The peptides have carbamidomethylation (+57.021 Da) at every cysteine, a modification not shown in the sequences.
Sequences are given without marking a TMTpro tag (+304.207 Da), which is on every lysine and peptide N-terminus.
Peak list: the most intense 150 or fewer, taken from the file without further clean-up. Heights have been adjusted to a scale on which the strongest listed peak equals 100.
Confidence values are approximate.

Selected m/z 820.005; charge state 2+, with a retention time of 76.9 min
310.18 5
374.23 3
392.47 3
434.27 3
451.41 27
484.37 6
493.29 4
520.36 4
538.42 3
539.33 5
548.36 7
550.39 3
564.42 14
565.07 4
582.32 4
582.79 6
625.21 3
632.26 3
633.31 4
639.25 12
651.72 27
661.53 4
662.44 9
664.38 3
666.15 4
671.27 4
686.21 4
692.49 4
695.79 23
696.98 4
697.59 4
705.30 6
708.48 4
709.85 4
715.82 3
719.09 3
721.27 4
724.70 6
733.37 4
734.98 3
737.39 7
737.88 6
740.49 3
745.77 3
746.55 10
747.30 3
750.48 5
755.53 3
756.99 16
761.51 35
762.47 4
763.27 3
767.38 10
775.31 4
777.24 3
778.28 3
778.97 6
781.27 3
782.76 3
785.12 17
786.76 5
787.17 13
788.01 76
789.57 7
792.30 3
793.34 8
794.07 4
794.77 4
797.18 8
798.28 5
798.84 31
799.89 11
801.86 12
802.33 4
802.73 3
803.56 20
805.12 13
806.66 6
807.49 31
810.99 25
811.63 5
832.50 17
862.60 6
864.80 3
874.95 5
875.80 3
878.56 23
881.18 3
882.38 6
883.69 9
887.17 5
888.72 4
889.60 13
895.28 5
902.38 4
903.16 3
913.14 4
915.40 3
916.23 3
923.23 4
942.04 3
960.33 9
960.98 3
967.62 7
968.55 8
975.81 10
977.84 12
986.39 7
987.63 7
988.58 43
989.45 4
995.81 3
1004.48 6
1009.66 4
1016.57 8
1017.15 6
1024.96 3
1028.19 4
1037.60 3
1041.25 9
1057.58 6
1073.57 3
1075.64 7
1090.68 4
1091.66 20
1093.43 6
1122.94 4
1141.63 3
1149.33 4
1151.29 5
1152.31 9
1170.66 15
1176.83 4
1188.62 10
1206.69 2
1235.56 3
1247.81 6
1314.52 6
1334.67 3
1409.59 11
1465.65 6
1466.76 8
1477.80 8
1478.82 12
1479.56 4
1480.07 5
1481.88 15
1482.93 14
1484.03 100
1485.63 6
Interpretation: SGVNVAGVSLK, 99%
PTMs: only the fixed ones | Intensity explained: 26% | Bond coverage: 9 of 10 | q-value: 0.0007 | Source protein: L-lactate dehydrogenase A chain (Ldha, P06151) | Position in protein: 202-212 | Neutral mass: 1637.995 Da
Interpreted peaks: 451.41 y1 +K | 564.42 y2 +L | 750.48 y4 +VS | 807.49 y5 +G | 878.56 y6 +A | 1091.66 y8 +NV | 1247.81 y10 +GV | 548.36 b3 +SGV | 662.44 b4 +N | 761.51 b5 +V | 832.50 b6 +A | 889.60 b7 +G | 988.58 b8 +V | 1075.64 b9 +S | 1188.62 b10 +L | 434.27 y1-NH3 | 789.57 y5-H2O | 1057.58 b9-H2O | 1170.66 b10-H2O | 520.36 a3 | 810.99 p-H2O 2+ | 762.47 b5 iso1 | 989.45 b8 iso1

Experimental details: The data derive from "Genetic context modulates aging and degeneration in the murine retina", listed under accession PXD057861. Sample source (organism): Mus musculus. Sample details: material: retina; mixed conditions: nine mouse strains at 4, 12 and 18 months, both sexes, plus pooled carrier channel. Proteins were digested with trypsin. Spectra were acquired by CID fragmentation; the instrument was Orbitrap Eclipse. Fragment m/z values are accurate only to about 0.5.